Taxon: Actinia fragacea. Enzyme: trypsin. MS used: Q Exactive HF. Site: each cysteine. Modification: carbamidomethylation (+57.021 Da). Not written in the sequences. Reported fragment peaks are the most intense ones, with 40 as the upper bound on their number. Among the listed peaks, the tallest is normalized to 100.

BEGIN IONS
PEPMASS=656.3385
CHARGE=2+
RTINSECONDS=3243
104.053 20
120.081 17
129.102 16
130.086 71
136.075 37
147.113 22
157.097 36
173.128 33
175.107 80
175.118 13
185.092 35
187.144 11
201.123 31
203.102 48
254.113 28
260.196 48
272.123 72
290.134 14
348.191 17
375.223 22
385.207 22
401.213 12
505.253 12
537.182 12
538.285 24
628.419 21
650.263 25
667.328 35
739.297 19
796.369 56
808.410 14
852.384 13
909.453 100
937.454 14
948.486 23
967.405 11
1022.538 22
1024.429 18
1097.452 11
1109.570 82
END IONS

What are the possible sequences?
TTSILEEYDIK
Posterior probability: 99%

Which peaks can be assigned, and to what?
y1 147.113 | y2 260.196 | y3 375.223 | y4 538.285 | y5 667.328 | y6 796.369 | y7 909.453 | y8 1022.538 | y9 1109.570 | b2 203.102 | b3 290.134 | b8 937.454 | y1-H2O 129.102 | y1-NH3 130.086 | b2-H2O 185.092 | b3-H2O 272.123 | b4-H2O 385.207 | a2 175.107 | SI-CO internal 173.128 | SI internal 201.123 | EEYD internal 537.182 | immonium Y 136.075

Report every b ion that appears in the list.
b2, b3 and b8.

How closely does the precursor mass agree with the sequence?
The theoretical value, m/z 656.3376, yields a relative error of +1.4 ppm.

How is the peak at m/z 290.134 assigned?
The signal at m/z 290.134 corresponds to b3, namely the first 3 residues (TTS), charge 1+.